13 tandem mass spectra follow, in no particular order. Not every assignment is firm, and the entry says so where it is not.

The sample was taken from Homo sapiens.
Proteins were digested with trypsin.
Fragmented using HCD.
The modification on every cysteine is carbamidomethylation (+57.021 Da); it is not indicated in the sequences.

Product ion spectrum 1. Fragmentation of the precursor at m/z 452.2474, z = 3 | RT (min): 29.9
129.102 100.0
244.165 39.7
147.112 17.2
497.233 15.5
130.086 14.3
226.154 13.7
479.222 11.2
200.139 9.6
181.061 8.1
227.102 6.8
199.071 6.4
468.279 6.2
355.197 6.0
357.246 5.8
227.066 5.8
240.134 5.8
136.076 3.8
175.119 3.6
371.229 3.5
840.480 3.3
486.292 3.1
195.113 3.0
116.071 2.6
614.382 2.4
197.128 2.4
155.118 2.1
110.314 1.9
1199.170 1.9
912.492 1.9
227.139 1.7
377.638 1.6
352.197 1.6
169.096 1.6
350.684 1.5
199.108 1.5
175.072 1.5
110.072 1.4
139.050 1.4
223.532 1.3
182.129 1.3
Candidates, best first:
1. EDAKAPEKEIPK | 90%
Assignments:
129.102 y1-H2O
130.086 y1-NH3
147.112 y1
226.154 y2-H2O
227.066 b2-H2O
227.139 y2-NH3
244.165 y2
355.197 internal-PEK
357.246 y3
371.229 internal-KEI
468.279 y4-H2O
486.292 y4
497.233 b5-H2O
614.382 y5
840.480 y7

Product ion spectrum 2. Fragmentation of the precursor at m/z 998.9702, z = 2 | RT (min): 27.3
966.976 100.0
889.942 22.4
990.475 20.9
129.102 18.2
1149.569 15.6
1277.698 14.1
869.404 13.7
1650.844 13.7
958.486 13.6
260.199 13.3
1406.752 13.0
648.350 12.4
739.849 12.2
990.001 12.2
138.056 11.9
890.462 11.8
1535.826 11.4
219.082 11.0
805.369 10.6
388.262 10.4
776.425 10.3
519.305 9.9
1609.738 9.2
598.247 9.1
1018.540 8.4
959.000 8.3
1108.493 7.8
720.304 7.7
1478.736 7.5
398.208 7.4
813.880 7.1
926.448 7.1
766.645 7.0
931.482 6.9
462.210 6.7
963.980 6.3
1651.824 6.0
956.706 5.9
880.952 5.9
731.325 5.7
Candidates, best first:
1. AM[Oxidation]KDEEKMEIQEMQLK | 50%
2. AM[Oxidation]KDEEKMELQEMQLK | 50%
Assignments for the leading candidate:
219.082 b2
260.199 y2
388.262 y3
398.208 b4-CH4SO
462.210 b4
519.305 y4
648.350 y5
720.304 b6
731.325 b12-NH3²⁺
805.369 b13²⁺
880.952 y14-H2O²⁺
889.942 y14²⁺
990.475 prec-NH3²⁺
1018.540 y8
1108.493 b9

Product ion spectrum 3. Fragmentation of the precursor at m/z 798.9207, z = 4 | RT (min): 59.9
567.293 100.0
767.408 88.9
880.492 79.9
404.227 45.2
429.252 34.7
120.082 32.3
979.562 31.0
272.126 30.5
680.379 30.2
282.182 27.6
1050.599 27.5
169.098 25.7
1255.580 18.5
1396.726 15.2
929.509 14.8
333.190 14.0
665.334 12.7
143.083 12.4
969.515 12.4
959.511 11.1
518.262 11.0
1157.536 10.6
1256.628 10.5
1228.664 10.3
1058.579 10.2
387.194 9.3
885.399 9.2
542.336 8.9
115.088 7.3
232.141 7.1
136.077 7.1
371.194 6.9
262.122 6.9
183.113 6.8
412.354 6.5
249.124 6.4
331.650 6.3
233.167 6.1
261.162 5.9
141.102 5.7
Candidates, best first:
1. AAEVFFETFNVPALFISMQAVLSLYATGR | 99%
Assignments:
115.088 a2
120.082 imm(F)
136.077 imm(Y)
141.102 internal-PA-CO
143.083 b2
169.098 internal-PA
232.141 y2
233.167 internal-LF-CO
249.124 internal-TF
261.162 internal-LF
262.122 internal-FN
272.126 b3
282.182 internal-PAL
333.190 y3
371.194 b4
387.194 y4-NH3
404.227 y4
429.252 internal-PALF
518.262 b5
542.336 internal-PALFI
567.293 y5
665.334 b6
680.379 y6
767.408 y7
880.492 y8
979.562 y9
1050.599 y10
1396.726 y13

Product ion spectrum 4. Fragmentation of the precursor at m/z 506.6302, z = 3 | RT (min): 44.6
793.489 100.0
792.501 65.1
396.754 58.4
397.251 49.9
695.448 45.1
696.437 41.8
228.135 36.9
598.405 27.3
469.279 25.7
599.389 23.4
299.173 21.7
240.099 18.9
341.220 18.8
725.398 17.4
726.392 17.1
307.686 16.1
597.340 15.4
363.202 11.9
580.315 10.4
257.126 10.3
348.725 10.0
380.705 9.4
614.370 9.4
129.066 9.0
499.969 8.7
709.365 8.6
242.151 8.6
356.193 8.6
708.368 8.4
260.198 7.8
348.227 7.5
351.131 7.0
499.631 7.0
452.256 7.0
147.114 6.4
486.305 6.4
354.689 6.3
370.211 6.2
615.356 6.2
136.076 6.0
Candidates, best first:
1. INLQQQ[Deamidated]PPPLQIK | 70%
2. INLQQQPPPLQ[Deamidated]IK | 20%
3. INLQQQPPPLQIK picked at isotope +1 | 5%
Assignments for the leading candidate:
147.114 y1
228.135 b2
242.151 internal-LQ
257.126 internal-QQ
260.198 y2
341.220 b3
348.227 y6²⁺
356.193 internal-NLQ
370.211 internal-LQQ
396.754 y7²⁺
452.256 b4-NH3
469.279 b4
580.315 b5-NH3
597.340 b5
695.448 y6
708.368 b6-H2O
792.501 y7

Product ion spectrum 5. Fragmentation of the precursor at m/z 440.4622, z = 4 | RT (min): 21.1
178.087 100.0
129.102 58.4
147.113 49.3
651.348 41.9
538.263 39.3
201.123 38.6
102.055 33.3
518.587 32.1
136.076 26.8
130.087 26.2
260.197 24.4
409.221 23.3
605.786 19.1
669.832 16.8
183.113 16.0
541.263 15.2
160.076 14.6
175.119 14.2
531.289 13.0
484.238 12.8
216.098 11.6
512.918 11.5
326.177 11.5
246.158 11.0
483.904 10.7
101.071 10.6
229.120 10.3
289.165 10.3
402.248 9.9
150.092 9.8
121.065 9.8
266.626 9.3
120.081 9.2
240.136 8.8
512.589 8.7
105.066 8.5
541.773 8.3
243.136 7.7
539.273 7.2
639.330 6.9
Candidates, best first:
1. [Acetyl]-YSQKEDRYEEEIK | 99%
Assignments:
101.071 imm(Q)
102.055 imm(E)
129.102 y1-H2O
130.087 y1-NH3
136.076 imm(Y)
147.113 y1
178.087 a1
260.197 y2
266.626 b4-NH3²⁺
518.587 y12³⁺
541.263 y8²⁺
605.786 y9²⁺
669.832 y10²⁺

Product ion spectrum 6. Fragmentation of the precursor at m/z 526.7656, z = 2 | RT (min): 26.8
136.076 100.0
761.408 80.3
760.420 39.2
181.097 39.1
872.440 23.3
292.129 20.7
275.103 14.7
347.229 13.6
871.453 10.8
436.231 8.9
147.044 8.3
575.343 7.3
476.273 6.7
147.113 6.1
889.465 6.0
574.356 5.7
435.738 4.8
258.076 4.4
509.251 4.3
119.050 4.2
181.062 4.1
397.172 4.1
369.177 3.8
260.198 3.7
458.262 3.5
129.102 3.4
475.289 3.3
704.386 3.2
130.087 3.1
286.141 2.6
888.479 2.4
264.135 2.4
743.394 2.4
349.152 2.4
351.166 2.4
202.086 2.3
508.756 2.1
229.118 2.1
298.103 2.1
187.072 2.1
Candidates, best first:
1. YQGEVQ[Deamidated]SLK | 99%
Assignments:
129.102 y1-H2O
130.087 y1-NH3
136.076 imm(Y)
147.113 y1
187.072 internal-GE
229.118 internal-EV
260.198 y2
264.135 a2
275.103 b2-NH3
286.141 internal-GEV
292.129 b2
347.229 y3
349.152 b3
436.231 y8-H2O²⁺
458.262 y4-H2O
476.273 y4
575.343 y5
704.386 y6
743.394 y7-H2O
761.408 y7
871.453 y8-H2O
872.440 y8-NH3
889.465 y8

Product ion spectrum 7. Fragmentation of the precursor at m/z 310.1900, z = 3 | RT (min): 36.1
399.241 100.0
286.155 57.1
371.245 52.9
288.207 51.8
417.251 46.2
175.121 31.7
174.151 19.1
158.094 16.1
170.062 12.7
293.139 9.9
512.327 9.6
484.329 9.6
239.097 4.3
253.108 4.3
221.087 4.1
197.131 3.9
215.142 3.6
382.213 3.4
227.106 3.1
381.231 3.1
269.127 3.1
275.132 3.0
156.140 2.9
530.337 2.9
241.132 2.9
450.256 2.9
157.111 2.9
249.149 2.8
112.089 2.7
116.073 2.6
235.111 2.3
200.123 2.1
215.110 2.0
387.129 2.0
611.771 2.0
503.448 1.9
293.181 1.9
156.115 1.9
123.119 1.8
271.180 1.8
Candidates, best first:
1. RELIELR | 98%
Assignments:
112.089 imm(R-NH3)
157.111 y1-H2O
158.094 y1-NH3
175.121 y1
200.123 b3²⁺
269.127 b2-NH3
271.180 y2-NH3
286.155 b2
288.207 y2
371.245 a3
381.231 b3-H2O
382.213 b3-NH3
399.241 b3
417.251 y3
484.329 a4
512.327 b4
530.337 y4

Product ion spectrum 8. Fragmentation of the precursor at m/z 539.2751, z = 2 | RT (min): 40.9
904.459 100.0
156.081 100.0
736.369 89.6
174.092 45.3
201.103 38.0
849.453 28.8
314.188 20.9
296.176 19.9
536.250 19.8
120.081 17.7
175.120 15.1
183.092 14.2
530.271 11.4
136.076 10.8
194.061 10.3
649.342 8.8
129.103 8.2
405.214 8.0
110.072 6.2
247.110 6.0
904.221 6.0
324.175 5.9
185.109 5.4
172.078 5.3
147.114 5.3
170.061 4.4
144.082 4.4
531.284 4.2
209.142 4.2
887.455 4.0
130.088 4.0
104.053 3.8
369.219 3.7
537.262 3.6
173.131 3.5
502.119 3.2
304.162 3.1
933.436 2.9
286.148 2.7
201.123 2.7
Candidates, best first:
1. [Acetyl]-WISIMTER | 99%
Assignments:
104.053 imm(M)
175.120 y1
201.103 a1
286.148 y2-H2O
304.162 y2
314.188 a2
324.175 b2-H2O
405.214 y3
530.271 prec-H2O²⁺
536.250 y4
649.342 y5
736.369 y6
849.453 y7

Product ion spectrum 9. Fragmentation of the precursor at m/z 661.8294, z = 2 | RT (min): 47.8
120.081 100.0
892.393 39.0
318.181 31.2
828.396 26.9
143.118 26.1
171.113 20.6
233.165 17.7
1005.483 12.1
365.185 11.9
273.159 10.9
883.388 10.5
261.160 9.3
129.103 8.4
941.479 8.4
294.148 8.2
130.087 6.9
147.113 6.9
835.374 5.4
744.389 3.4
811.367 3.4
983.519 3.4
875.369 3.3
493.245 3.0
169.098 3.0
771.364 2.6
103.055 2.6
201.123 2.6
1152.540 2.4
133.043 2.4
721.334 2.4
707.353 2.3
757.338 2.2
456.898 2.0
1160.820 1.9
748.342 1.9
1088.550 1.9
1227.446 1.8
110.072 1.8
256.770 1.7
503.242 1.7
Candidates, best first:
1. GIFLGNNNQAM[Oxidation]K | 99%
Assignments:
120.081 imm(F)
129.103 y1-H2O
130.087 y1-NH3
143.118 a2
147.113 y1
171.113 b2
233.165 internal-IF-CO
261.160 internal-IF
294.148 y2
318.181 b3
365.185 y3
493.245 y4
503.242 y9²⁺
721.334 y6
828.396 y8-CH4SO
835.374 y7
875.369 y8-NH3
892.393 y8
941.479 y9-CH4SO
1005.483 y9
1088.550 y10-CH4SO
1152.540 y10

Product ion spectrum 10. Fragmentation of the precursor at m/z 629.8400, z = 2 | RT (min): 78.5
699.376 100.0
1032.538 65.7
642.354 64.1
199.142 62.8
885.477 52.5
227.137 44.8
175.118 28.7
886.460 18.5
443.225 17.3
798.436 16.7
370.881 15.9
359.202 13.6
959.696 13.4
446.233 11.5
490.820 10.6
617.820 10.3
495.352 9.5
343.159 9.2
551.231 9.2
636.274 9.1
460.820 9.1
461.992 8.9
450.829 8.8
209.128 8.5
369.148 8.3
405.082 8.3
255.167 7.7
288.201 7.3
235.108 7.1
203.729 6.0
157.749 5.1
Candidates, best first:
1. [Acetyl]-AIFSVGPVSPSR | 90%
Assignments:
175.118 y1
199.142 a2
209.128 b2-H2O
227.137 b2
235.108 internal-FS
359.202 y3
443.225 b4-H2O
446.233 y4
642.354 y6
699.376 y7
798.436 y8
885.477 y9
1032.538 y10

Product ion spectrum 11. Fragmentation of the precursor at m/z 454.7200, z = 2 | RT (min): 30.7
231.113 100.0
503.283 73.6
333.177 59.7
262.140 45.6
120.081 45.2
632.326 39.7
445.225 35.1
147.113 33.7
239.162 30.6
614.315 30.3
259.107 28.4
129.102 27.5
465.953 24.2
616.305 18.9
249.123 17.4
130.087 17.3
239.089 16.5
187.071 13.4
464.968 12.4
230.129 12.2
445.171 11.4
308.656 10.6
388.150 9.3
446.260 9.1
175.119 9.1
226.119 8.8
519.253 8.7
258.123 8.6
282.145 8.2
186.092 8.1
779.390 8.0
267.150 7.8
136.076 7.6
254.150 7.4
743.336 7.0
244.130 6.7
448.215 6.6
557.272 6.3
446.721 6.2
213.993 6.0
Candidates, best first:
1. QFEGLADK picked at isotope +1 | 60%
2. Q[Deamidated]FEGLADK | 30%
Assignments for the leading candidate:
120.081 imm(F)
129.102 y1-H2O
130.087 y1-NH3
147.113 y1
187.071 internal-EG
244.130 y2-H2O
258.123 b2-H2O
259.107 b2-NH3
262.140 y2
333.177 y3
388.150 b3-NH3
445.171 b4-NH3
445.225 prec-H2O²⁺
446.260 y4
503.283 y5
557.272 b5-H2O
614.315 y6-H2O
632.326 y6
743.336 b7-H2O
779.390 y7

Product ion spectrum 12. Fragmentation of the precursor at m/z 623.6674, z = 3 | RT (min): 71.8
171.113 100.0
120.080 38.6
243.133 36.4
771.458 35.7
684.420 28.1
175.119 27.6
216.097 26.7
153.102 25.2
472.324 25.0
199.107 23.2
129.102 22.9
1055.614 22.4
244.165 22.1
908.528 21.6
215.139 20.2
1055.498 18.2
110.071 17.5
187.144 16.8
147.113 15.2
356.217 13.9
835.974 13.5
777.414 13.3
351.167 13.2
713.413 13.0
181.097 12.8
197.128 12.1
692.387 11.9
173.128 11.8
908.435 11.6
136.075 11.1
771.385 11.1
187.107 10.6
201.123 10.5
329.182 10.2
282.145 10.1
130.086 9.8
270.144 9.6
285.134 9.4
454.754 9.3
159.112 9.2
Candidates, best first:
1. [Acetyl]-GVTSVSQIFHSPDLAIR | 90%
Assignments:
110.071 imm(H)
120.080 imm(F)
171.113 a2
175.119 y1
181.097 b2-H2O
199.107 b2
282.145 b3-H2O
329.182 internal-SQI
454.754 y8²⁺
472.324 y4

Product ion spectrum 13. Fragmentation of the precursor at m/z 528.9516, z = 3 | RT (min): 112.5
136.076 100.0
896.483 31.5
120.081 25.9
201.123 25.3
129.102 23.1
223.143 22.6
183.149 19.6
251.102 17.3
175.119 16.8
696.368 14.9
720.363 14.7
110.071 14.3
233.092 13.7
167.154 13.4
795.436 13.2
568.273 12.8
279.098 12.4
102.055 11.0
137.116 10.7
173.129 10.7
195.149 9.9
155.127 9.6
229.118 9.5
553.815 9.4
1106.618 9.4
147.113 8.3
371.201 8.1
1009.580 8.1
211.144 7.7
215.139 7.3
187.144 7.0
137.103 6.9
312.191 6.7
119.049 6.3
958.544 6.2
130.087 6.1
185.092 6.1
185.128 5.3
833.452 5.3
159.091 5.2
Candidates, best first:
1. YDLSPITVKYTER | 99%
Assignments:
102.055 imm(E)
136.076 imm(Y)
173.129 internal-LS-CO
175.119 y1
183.149 internal-PI-CO
185.092 internal-SP
187.144 internal-IT-CO
201.123 internal-LS
211.144 internal-PI
215.139 internal-IT
229.118 internal-DL
251.102 a2
279.098 b2
312.191 internal-PIT
553.815 y9²⁺
568.273 y4
696.368 y5
795.436 y6
896.483 y7
1106.618 y9